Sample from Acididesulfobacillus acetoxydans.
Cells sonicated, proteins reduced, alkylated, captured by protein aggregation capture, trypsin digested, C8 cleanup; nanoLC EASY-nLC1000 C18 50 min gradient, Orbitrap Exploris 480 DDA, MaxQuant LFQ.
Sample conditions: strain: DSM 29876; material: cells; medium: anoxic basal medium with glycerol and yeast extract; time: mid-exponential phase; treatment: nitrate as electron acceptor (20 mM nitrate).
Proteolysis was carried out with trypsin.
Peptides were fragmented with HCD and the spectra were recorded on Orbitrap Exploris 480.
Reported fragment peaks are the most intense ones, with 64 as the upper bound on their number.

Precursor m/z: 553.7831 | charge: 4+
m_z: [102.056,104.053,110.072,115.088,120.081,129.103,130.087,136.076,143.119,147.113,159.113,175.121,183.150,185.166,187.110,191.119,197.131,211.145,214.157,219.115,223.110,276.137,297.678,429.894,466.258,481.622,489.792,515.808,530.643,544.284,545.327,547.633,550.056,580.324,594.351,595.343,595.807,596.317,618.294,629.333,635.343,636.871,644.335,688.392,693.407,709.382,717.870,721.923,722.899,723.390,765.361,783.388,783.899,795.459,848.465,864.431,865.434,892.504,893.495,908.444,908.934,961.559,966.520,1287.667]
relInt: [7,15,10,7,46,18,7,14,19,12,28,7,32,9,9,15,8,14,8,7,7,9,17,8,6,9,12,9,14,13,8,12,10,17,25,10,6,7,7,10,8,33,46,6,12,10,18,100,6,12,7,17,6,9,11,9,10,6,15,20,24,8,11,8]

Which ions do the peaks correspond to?
147.113 -> y1 +K | 594.351 -> y5 | 297.678 -> y5^2 | 723.390 -> y6 +E | 966.520 -> y9 +GSV | 595.807 -> y11^2 +SH | 1287.667 -> y12 +P | 644.335 -> y12^2 | 429.894 -> y12^3 | 717.870 -> y13^2 +F | 783.388 -> y14^2 +M | 908.444 -> y16^2 +SY | 211.145 -> b2 +PL | 129.103 -> y1-H2O | 130.087 -> y1-NH3 | 629.333 -> b6-H2O | 183.150 -> a2 | 102.056 -> immonium E | 104.053 -> immonium M | 110.072 -> immonium H | 120.081 -> immonium F | 136.076 -> immonium Y

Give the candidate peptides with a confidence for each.
PLSVSYMFPSHGSVEPGHRK, 99%